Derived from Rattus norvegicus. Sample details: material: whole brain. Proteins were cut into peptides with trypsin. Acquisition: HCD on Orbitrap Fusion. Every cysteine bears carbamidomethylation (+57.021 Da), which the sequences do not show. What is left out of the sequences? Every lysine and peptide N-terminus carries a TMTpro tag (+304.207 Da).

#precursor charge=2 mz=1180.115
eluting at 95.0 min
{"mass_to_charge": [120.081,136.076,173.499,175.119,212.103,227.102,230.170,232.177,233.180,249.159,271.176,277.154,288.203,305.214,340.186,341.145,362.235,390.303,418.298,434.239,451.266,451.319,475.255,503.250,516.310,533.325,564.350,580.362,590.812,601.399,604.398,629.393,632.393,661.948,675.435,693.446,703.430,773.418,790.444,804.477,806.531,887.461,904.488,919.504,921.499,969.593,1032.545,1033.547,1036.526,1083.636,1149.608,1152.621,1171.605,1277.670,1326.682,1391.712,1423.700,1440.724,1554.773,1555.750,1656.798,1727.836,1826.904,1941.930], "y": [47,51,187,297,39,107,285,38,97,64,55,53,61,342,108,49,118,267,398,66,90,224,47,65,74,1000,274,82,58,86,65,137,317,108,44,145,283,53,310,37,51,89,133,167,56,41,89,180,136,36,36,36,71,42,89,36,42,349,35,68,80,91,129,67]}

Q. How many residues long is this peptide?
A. Length: 17 residues.

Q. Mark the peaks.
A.
175.119  y1 +R
288.203  y2 +I
451.266  y3 +Y
564.350  y4 +L
790.444  y6 +PE
904.488  y7 +N
1032.545  y8 +Q
1326.682  y10 +FF
1440.724  y11 +N
1555.750  y12 +D
1656.798  y13 +T
1727.836  y14 +A
1826.904  y15 +V
1941.930  y16 +D
418.298  b1 +L
533.325  b2 +D
632.393  b3 +V
703.430  b4 +A
804.477  b5 +T
919.504  b6 +D
1033.547  b7 +N
271.176  y2-NH3
434.239  y3-NH3
773.418  y6-NH3
887.461  y7-NH3
1423.700  y11-NH3
390.303  a1
604.398  a3
675.435  a4
1171.605  p-NH3++
212.103  internal NP
227.102  internal PE
249.159  internal LY-CO
277.154  internal LY
340.186  internal PEL
341.145  internal NPE
503.250  internal PELY
120.081  imm F
136.076  imm Y
305.214  whole tag

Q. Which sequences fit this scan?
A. LDVATDNFFQNPELYIR (prob. 0.99)